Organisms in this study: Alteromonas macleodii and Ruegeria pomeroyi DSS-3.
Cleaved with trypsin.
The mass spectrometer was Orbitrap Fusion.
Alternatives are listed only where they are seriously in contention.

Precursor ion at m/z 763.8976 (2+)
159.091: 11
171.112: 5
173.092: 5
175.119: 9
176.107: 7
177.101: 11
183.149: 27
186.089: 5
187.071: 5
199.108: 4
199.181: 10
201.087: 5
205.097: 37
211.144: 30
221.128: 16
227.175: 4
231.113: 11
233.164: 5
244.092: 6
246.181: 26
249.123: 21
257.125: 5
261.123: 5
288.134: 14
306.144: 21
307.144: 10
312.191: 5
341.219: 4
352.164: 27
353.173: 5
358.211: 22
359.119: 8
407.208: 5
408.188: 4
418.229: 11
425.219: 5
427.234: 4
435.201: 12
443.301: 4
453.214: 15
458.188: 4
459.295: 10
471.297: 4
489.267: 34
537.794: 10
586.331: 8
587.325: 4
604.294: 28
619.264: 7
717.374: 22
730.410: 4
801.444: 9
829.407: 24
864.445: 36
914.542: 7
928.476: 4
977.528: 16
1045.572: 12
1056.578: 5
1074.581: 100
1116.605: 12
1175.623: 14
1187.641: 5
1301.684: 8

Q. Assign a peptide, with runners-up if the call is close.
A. FGFTPLFIDAGDVK
Confidence in the match: high
Next best: none

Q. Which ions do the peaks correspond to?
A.
  171.112 int(TP-CO)
  177.101 a2
  183.149 int(PL-CO)
  187.071 int(DA)
  199.108 int(TP)
  205.097 b2
  211.144 int(PL)
  221.128 int(FT-CO)
  231.113 int(FT-H2O)
  244.092 int(DAG)
  246.181 y2
  249.123 int(FT)
  288.134 int(GFT-H2O)
  306.144 int(GFT)
  312.191 int(TPL)
  352.164 b3
  358.211 int(PLF)
  359.119 int(DAGD)
  418.229 y4
  425.219 a4
  435.201 b4-H2O
  453.214 b4
  471.297 int(PLFI)
  489.267 y5
  537.794 y10++
  604.294 y6
  717.374 y7
  864.445 y8
  977.528 y9
  1056.578 y10-H2O
  1074.581 y10
  1175.623 y11

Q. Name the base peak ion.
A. The peak at m/z 1074.581 is assigned to y10, which represents the last 10 residues (PLFIDAGDVK), charge 1+.

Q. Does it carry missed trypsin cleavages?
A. Zero missed sites.